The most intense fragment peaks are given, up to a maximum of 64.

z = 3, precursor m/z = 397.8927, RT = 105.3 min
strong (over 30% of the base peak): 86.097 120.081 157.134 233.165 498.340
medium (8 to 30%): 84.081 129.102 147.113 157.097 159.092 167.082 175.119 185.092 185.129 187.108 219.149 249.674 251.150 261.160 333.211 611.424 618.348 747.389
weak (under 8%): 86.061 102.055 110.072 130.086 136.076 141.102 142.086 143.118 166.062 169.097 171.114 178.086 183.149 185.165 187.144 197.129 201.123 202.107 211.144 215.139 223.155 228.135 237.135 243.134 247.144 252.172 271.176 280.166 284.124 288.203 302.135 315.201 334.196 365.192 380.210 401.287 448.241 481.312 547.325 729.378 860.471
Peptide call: AIFLEGLDK(cm)K, 75%; else another sequence or form, 25%
Interpreted peaks: {"147.113": "y1 +K", "333.211": "y2 +K(cm)", "448.241": "y3 +D", "618.348": "y5 +GL", "747.389": "y6 +E", "860.471": "y7 +L", "185.129": "b2 +AI", "129.102": "y1-H2O", "130.086": "y1-NH3", "315.201": "y2-H2O", "729.378": "y6-H2O", "365.192": "y6-H2O^2+", "157.134": "a2", "143.118": "GL-CO internal", "171.114": "GL internal", "215.139": "LE-CO internal", "233.165": "IF-CO internal", "243.134": "LE internal", "261.160": "IF internal", "302.135": "DK(cm) internal", "84.081": "Imm-K-NH3", "86.097": "Imm-L/I", "102.055": "Imm-E", "120.081": "Imm-F"}

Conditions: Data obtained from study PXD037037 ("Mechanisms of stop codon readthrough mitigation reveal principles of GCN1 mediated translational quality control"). Species listed for the study: Caenorhabditis elegans and Homo sapiens. Protease used: trypsin. Spectra from Q Exactive HF, fragmentation method HCD.